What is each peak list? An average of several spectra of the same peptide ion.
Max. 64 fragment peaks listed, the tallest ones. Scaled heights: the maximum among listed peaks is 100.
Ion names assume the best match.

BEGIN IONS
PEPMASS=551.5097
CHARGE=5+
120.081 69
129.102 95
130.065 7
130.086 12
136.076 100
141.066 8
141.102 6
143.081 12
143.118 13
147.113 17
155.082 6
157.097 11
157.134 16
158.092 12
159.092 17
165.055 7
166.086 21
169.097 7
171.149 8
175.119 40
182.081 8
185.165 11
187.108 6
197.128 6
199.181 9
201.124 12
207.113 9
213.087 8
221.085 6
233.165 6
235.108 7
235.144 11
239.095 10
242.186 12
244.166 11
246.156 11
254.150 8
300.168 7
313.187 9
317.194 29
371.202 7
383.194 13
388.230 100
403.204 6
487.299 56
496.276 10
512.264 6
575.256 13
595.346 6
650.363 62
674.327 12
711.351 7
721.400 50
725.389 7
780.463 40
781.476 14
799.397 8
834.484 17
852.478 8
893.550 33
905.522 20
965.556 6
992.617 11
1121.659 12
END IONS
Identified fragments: 129.102 a2, 136.076 imm(Y), 143.081 int. AA, 155.082 int. PG, 157.097 b2, 158.092 y1-NH3, 175.119 y1, 207.113 int. AY-CO, 235.108 int. AY, 242.186 a3, 246.156 y2, 254.150 int. PGV, 300.168 y3-NH3, 313.187 int. VAAA, 317.194 y3, 371.202 y4-NH3, 383.194 int. PGVE, 388.230 y4, 487.299 y5, 496.276 int. PGVEL, 595.346 int. PGVELV, 650.363 y6, 721.400 y7, 780.463 b8, 781.476 b8 M+1, 834.484 y8, 893.550 b9, 905.522 y9, 992.617 b10, 1121.659 b11
Potential peptides:
- GVLKPGVELVEPTSGNTGIALAYVAAAR (99%)
Calculated mass: 2752.5123 Da | Share of listed intensity explained: 68% | From protein: Cysteine synthase A (cysK, P0ABK5) | Location: 57-84 | Species: Escherichia coli | Residues the ladder does not order: G1-V2, L3-E8, P12-I19

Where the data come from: Source species: Escherichia coli. Acquired with HCD fragmentation.